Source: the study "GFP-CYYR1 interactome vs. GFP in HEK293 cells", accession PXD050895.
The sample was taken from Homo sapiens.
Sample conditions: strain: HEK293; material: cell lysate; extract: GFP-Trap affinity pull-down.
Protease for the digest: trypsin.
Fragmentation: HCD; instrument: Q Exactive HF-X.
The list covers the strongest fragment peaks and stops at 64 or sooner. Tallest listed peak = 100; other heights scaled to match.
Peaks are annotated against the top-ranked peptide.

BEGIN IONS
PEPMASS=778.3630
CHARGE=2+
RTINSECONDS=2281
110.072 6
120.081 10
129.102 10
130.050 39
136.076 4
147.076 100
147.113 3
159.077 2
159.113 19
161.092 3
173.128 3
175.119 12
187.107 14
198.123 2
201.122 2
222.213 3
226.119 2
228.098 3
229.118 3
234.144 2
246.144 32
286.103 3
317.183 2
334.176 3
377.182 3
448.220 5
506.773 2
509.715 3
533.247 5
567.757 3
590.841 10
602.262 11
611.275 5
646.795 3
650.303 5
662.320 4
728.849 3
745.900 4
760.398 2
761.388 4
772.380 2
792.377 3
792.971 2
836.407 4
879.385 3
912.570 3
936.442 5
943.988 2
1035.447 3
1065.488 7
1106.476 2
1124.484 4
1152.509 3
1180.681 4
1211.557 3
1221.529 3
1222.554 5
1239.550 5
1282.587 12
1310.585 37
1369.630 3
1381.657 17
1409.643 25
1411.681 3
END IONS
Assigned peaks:
147.08: y1+
246.14: y2+
317.18: y3+
1222.55: y11+
1369.63: y12+
187.11: b2+
334.18: b3+
936.44: b8+
1065.49: b9+
533.25: b9++
1152.51: b10+
1239.55: b11+
1310.59: b12+
1409.64: b13+
130.05: y1-NH3+
229.12: y2-NH3+
567.76: b10-H2O++
1221.53: b11-H2O+
611.28: b11-H2O++
646.80: b12-H2O++
159.11: a2+
1211.56: a11+
1282.59: a12+
1381.66: a13+
159.08: SA internal
120.08: imm F
Proposed sequence: SVFSERTEESSAVQ
Est. probability: 99%
Elemental formula: C64H102N18O27; Monoisotopic mass: 1554.7162 Da; Precursor mass error: -3.0 ppm; Matched intensity: 71%; Cleavages seen: 8 of 13; Protein's organism: Homo sapiens; Stretches of unproven order: S1-V2, S4-E8